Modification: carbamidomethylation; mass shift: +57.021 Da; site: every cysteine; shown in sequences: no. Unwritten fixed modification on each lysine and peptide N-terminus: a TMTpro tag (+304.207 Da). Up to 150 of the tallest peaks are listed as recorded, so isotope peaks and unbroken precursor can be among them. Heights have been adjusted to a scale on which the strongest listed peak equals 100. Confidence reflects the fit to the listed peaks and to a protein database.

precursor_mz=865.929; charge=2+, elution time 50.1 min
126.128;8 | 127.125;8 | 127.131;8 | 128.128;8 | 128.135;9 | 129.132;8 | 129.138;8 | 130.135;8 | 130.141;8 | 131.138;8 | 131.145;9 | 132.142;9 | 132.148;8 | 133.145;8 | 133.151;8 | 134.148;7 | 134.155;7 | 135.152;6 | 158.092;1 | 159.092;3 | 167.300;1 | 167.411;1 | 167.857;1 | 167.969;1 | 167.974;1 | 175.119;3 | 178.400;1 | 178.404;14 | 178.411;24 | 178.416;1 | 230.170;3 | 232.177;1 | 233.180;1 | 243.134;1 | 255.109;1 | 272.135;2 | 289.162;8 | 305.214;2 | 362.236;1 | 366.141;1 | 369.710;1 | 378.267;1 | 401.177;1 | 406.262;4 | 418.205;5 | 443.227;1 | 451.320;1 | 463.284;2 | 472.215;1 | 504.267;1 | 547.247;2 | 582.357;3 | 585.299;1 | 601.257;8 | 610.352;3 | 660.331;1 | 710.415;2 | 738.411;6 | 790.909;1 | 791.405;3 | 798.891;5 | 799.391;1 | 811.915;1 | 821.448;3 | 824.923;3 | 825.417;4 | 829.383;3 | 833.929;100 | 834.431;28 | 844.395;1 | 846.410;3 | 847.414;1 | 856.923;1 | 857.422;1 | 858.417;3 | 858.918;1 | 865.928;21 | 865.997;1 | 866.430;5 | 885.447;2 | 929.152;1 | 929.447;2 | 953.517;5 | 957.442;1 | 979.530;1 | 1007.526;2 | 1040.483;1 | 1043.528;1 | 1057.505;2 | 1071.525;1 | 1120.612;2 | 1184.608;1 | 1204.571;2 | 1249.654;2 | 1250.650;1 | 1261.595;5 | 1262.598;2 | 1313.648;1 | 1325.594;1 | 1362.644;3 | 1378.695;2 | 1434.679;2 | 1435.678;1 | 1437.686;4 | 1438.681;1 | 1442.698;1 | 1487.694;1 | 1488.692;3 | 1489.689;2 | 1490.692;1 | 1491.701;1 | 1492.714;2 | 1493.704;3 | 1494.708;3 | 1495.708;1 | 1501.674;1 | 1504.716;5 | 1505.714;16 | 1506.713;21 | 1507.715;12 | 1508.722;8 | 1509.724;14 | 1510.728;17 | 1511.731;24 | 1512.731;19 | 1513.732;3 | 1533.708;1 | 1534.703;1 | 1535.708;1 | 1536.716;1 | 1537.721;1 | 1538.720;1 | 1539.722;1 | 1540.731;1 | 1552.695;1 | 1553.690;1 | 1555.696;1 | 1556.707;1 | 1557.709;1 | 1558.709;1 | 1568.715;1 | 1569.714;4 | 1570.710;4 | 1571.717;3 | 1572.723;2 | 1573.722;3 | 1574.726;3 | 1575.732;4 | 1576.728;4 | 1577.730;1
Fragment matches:
- reporter, 126.13
- reporter, 127.13
- reporter, 127.13
- reporter, 128.13
- reporter, 128.14
- reporter, 129.13
- reporter, 129.14
- reporter, 130.14
- reporter, 130.14
- reporter, 131.14
- reporter, 131.15
- reporter, 132.14
- reporter, 132.15
- reporter, 133.15
- reporter, 133.15
- reporter, 134.15
- reporter, 134.16
- reporter, 135.15
- y1-NH3, 158.09
- imm(W), 159.09
- y1, 175.12
- y2-NH3, 272.14
- y2, 289.16
- whole tag, 305.21
- a1, 378.27
- y3-NH3, 401.18
- b1, 406.26
- y3, 418.21
- b2, 463.28
- y4, 547.25
- a3, 582.36
- b3, 610.35
- y5, 660.33
- a4, 710.42
- b4, 738.41
- b5-CH4SO, 821.45
- y6-NH3, 829.38
- prec-CH4SO++, 833.93
- prec-CH4SO++ 13C, 834.43
- y6, 846.41
- y6 13C, 847.41
- prec-H2O++, 856.92
- prec-H2O++ 13C, 857.42
- prec++, 865.93
- prec++ 13C, 866.43
- b5, 885.45
- y7-CH4SO, 929.45
- b6-CH4SO, 1007.53
- a6, 1043.53
- y8-CH4SO, 1057.51
- b6, 1071.53
- b7-CH4SO, 1120.61
- b7, 1184.61
- y9-CH4SO, 1204.57
- b8-CH4SO, 1249.65
- b8-CH4SO 13C, 1250.65
- y10-CH4SO, 1261.60
- y10-CH4SO 13C, 1262.60
- b8, 1313.65
- y10, 1325.59
- b9-CH4SO, 1378.70
- b9, 1442.70
ID: TGFQM(ox)WLEENR
Estimated probability: 90%
Modifications: oxidation on M5
Share of listed intensity explained: 56%
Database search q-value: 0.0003
Protein: WD repeat and HMG-box DNA-binding protein 1 (WDHD1, O75717)
Protein positions: 1020-1030
Measured neutral mass: 1729.843 Da
Stretches of unproven order: none

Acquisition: Species sampled: Homo sapiens. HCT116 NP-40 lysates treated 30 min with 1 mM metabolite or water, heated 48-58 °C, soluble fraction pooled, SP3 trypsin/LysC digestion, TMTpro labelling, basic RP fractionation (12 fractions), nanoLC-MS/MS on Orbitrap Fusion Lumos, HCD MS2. Conditions of this sample: strain: HCT116; material: cell lysate; extract: soluble fraction after 48-58 °C heat gradient; multiplexed treatments: water control, O-acetyl-ADP-ribose, ADP-ribose, nicotinamide, NAD, AMP (1 mM each). Digestion was done with trypsin. Fragmentation by HCD; spectra measured on Orbitrap Fusion Lumos.